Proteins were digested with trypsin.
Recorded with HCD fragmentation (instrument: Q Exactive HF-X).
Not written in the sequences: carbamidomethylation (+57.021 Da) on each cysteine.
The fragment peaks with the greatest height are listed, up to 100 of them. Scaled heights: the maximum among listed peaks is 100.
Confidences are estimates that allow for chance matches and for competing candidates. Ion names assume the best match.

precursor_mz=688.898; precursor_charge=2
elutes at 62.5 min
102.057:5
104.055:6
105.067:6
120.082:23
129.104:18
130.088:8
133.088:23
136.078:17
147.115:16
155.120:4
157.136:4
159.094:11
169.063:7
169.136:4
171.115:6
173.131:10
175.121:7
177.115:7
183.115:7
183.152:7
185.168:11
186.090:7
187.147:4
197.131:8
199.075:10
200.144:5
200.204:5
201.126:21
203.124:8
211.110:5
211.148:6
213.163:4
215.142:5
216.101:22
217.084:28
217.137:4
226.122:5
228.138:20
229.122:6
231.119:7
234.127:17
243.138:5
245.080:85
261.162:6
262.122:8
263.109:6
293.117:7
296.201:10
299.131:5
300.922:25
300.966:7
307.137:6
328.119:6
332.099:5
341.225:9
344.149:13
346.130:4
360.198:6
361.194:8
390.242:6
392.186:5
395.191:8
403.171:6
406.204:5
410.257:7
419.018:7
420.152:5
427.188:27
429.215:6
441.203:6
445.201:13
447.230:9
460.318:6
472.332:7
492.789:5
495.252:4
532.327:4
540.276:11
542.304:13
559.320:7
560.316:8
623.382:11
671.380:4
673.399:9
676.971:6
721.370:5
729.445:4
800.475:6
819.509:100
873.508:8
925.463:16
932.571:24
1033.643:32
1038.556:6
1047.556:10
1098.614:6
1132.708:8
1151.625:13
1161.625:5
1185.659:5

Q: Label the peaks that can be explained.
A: imm. E 102.057, y1-H2O 129.104, y1-NH3 130.088, imm. Y 136.078, y1 147.115, a2 217.084, b2 245.080, b3 344.149, internal PVY 360.198, y7 2+ 410.257, b4-H2O 427.188, b4 445.201, internal PVYS 447.230, y4 460.318, b5-H2O 540.276, internal PVYSI 560.316, y5 623.382, internal PVYSIL 673.399, y7 819.509, y9 1033.643, y10 1132.708

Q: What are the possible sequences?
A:
1) N(+0.98)EVTLPVYSILK	very strong, 98%

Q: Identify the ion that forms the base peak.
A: The signal at m/z 819.509 is annotated y7: the last 7 residues (PVYSILK), charge 1+.

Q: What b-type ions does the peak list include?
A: b2, b3 and b4.

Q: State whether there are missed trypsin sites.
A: No missed sites.